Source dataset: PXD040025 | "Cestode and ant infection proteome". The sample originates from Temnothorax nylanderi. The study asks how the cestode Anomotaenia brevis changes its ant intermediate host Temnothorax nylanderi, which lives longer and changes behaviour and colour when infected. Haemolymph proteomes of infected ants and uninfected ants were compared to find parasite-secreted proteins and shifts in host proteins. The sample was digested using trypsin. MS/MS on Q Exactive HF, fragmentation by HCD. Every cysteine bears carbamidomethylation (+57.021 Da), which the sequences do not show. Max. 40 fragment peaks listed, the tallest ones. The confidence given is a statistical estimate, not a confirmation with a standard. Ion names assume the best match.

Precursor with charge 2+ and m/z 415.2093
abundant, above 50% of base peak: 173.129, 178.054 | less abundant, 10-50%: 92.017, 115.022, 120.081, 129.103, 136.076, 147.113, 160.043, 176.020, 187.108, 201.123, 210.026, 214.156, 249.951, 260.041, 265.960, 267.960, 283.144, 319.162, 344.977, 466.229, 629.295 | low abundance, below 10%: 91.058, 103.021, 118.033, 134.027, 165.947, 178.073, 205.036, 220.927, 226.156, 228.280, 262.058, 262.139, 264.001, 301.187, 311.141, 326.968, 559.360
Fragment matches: 120.081 -> Imm-F | 129.103 -> y1-H2O | 136.076 -> Imm-Y | 147.113 -> y1 | 173.129 -> a2 | 201.123 -> b2 | 262.139 -> y2 | 319.162 -> y3 | 466.229 -> y4 | 629.295 -> y5
Assignment: SLYFGDK
Match probability: 0.99
PTMs: none; Elemental formula: C39H56N8O12; Theoretical neutral mass: 828.4018 Da; Precursor mass error: +2.7 ppm; Bond coverage: 5 of 6; Neutral mass: 828.404 Da; Order not fixed by the main ion series: S1-L2